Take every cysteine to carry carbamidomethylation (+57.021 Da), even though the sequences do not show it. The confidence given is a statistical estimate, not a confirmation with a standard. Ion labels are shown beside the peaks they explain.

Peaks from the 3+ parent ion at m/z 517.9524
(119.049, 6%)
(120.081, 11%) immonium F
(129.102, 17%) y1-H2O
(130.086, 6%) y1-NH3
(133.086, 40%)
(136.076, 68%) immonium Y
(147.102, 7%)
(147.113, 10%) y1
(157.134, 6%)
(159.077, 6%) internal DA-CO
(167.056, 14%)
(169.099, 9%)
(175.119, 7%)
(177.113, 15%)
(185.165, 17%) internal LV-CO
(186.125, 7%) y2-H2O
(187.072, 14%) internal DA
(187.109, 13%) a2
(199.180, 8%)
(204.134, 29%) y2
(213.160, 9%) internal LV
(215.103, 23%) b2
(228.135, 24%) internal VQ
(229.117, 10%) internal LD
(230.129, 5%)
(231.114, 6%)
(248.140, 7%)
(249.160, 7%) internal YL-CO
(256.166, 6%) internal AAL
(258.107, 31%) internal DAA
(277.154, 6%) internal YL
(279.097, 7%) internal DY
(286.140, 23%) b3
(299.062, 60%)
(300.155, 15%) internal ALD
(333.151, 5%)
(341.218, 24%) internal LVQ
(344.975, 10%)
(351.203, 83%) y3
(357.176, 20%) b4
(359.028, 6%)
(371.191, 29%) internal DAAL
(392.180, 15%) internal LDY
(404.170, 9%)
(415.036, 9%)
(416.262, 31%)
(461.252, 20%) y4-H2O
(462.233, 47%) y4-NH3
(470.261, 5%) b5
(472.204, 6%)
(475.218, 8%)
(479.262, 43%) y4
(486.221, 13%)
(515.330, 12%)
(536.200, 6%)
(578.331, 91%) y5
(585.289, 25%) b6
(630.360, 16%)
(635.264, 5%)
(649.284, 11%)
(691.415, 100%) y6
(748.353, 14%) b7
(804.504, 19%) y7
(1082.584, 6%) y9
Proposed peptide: VDAALDYLLVQFGK [99%]
Monoisotopic mass: 1550.8344 Da
Precursor error: +0.6 ppm
Matched intensity: 73%
Backbone bonds with an ion: 12 of 13
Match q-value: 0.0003
Protein match: Transaldolase (SMACR_05032, A0A8S9A325)
Residues: 71-84
Taxon: Sordaria macrospora
Observed mass: 1550.835 Da
Order not shown by the fragments: V1-D2

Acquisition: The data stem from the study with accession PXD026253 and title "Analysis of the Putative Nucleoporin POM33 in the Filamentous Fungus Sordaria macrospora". The material is from Sordaria macrospora. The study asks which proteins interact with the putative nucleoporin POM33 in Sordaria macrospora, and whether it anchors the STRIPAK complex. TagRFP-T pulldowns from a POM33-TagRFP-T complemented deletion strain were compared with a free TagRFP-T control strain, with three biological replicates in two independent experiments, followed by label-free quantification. Sample details: material: mycelium; medium: biomalt maize medium (BMM), liquid; time: 3 days growth; extract: anti-TagRFP-T pulldown, in-gel tryptic digest. Digest: trypsin. Data acquired on Q Exactive HF. Fragment m/z values are singly charged equivalents where a charge could be assigned, and as recorded otherwise.